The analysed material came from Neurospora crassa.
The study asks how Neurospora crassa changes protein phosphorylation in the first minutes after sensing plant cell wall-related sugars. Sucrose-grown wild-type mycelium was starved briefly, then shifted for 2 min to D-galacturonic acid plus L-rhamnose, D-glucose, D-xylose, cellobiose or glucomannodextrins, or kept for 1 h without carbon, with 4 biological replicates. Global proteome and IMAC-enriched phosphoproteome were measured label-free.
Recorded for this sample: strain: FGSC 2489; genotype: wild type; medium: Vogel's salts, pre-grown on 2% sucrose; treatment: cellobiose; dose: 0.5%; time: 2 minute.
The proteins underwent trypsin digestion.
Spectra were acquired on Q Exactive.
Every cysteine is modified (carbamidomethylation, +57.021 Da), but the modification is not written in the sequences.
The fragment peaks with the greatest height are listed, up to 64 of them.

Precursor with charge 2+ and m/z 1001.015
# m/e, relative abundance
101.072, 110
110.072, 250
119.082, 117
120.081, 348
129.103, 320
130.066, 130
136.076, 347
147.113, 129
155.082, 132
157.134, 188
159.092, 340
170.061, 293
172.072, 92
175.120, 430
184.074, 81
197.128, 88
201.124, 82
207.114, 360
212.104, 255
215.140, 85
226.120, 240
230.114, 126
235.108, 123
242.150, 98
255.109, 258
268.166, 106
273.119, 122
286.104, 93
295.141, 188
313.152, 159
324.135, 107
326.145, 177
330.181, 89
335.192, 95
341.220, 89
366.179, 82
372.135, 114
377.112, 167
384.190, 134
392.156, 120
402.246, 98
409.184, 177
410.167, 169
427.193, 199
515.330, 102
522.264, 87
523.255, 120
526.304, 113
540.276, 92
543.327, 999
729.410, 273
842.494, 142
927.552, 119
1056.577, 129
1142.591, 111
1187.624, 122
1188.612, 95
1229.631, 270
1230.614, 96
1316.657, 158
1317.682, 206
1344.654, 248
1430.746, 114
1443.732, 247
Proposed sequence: NGTATIVDSGNELWPASLR [strong]
Modified residues: none
Molecular formula: C86H137N25O30
Monoisotopic mass: 1999.9963 Da
Intensity explained: 40%
Bond coverage: 10 of 18
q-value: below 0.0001
Protein's organism: Neurospora crassa
Residues whose order the peaks leave open: N1-G2, A4-I6, G10-E12, P15-L18
Annotation: 543.327 (y5), 175.120 (y1), 159.092 (imm(W)), 729.410 (y6), 1229.631 (y11), 255.109 (b3-H2O), 212.104 (GTA-H2O internal), 1344.654 (y12), 1443.732 (y13), 427.193 (b5-H2O), 326.145 (b4-H2O), 842.494 (y7), 230.114 (GTA internal), 273.119 (b3), 526.304 (y5-NH3), 1142.591 (y10), 540.276 (b6-H2O), 172.072 (b2)